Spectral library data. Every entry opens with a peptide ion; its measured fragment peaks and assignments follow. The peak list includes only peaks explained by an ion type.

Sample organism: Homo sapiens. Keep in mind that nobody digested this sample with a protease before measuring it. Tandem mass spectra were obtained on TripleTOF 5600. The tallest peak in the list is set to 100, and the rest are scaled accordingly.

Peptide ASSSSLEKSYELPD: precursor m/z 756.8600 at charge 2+
136.077/2.25 [Imm-Y]
223.111/3.11 [internal SY-CO]
231.101/100.00 [y(2)]
251.105/3.93 [internal SY]
344.188/7.09 [y(3)]
380.149/7.28 [internal SYE]
426.206/2.25 [y(7) 2+]
493.233/3.11 [internal SYEL]
508.239/3.73 [internal EKSY]
515.248/3.28 [b(6)-H2O]
533.268/2.45 [b(6)]
662.302/2.26 [b(7)]
790.406/4.17 [b(8)]
851.426/2.12 [y(7)]
859.410/2.16 [b(9)-H2O]
877.429/2.62 [b(9)]
980.453/3.27 [y(8)]
1022.477/2.57 [b(10)-H2O]
1040.487/2.21 [b(10)]
1151.501/2.11 [b(11)-H2O]
1169.522/11.70 [b(11)]
1254.618/2.36 [a(12)]
1264.598/4.53 [b(12)-H2O]
1282.621/41.67 [b(12)]
Reliability: very high, 99%

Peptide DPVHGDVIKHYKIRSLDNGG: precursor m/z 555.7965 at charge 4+
133.063/28.08 [y(2)]
185.094/43.22 [a(2)]
213.089/38.74 [b(2)]
272.127/18.62 [internal GDV]
294.149/17.43 [b(3)-H2O]
310.116/52.59 [internal HGD]
312.159/20.25 [b(3)]
334.192/19.86 [internal PVH]
409.184/53.99 [internal VHGD]
449.218/21.61 [b(4)]
506.237/22.09 [b(5)]
605.309/19.10 [internal PVHGDV]
620.357/15.06 [b(16) 3+]
621.267/33.70 [b(6)]
631.336/45.78 [b(11) 2+]
720.329/22.35 [b(7)]
814.405/15.23 [y(8)-NH3]
942.502/27.85 [y(9)-NH3]
1105.557/37.71 [y(10)-NH3]
1242.634/41.59 [y(11)-NH3]
1370.723/20.52 [y(12)-NH3]
1753.979/25.97 [y(16)-H2O]
1754.929/18.32 [y(16)-NH3]
1991.069/28.05 [y(18)-NH3]
2087.097/100.00 [y(19)-H2O]
2105.137/23.56 [y(19)]
2145.144/57.35 [b(19)]
Reliability: very high, 99%

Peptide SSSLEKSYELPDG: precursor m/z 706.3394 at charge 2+
262.108/2.57 [b(3)]
270.107/2.54 [y(3)-H2O]
288.121/100.00 [y(3)]
357.184/3.76 [b(4)-H2O]
380.143/3.53 [internal SYE]
401.202/6.96 [y(4)]
486.226/2.47 [b(5)-H2O]
493.232/2.76 [internal SYEL]
504.232/3.69 [b(5)]
632.322/3.12 [b(6)]
719.352/2.53 [b(7)]
1011.467/5.95 [b(9)]
1037.474/3.65 [y(9)]
1106.543/3.26 [b(10)-H2O]
1124.550/13.64 [b(10)]
1221.606/2.40 [b(11)]
1411.680/3.50 [prec]
Reliability: very high, 99%

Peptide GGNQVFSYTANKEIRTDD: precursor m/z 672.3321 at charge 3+
136.074/14.76 [Imm-Y]
340.122/17.24 [b(4)-NH3]
357.154/25.62 [b(4)]
581.783/15.37 [y(10) 2+]
876.452/32.01 [y(7)]
990.512/24.84 [y(8)]
1061.518/54.36 [y(9)]
1162.571/30.54 [y(10)]
1325.594/15.35 [y(11)]
1412.689/52.56 [y(12)]
1559.740/61.59 [y(13)]
1658.809/100.00 [y(14)]
1786.901/23.88 [y(15)]
Reliability: high, 90%